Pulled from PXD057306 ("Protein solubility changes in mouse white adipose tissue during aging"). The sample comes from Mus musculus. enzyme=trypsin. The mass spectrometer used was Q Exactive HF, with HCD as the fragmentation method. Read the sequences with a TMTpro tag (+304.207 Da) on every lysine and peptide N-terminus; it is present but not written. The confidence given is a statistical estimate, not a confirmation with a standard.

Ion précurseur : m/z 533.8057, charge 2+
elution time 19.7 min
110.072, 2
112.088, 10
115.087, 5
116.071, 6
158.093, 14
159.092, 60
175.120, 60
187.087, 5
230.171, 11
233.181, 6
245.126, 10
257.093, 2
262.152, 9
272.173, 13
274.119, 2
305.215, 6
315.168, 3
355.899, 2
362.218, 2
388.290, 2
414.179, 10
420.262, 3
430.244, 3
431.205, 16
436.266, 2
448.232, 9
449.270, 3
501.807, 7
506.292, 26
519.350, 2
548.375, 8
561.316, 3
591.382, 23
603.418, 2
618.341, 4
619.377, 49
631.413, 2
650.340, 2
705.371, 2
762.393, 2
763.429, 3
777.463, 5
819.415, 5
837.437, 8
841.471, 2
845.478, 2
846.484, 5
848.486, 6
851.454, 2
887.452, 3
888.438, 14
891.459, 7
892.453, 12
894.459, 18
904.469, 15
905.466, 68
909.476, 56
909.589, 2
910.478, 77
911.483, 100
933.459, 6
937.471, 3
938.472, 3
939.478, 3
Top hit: GSGLWSR
Chance of being right: 99%
Calculated mass: 1065.5892 Da
Matched intensity: 37%
Bond coverage: 6 of 6
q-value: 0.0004
From protein: Macrophage mannose receptor 1 (Mrc1, Q61830)
Location: 132-138
Species: Mus musculus
Order not shown by the fragments: none
Annotated peaks:
Imm-W	159.092
y1	175.120
b4	619.377
b3	506.292
a4	591.382
y3-NH3	431.205
y1-NH3	158.093
Imm-R-NH3	112.088
y2-NH3	245.126
y2	262.152
y3	448.232
cleaved tag	305.215
y5	618.341
b2	449.270
y4	561.316
y6	705.371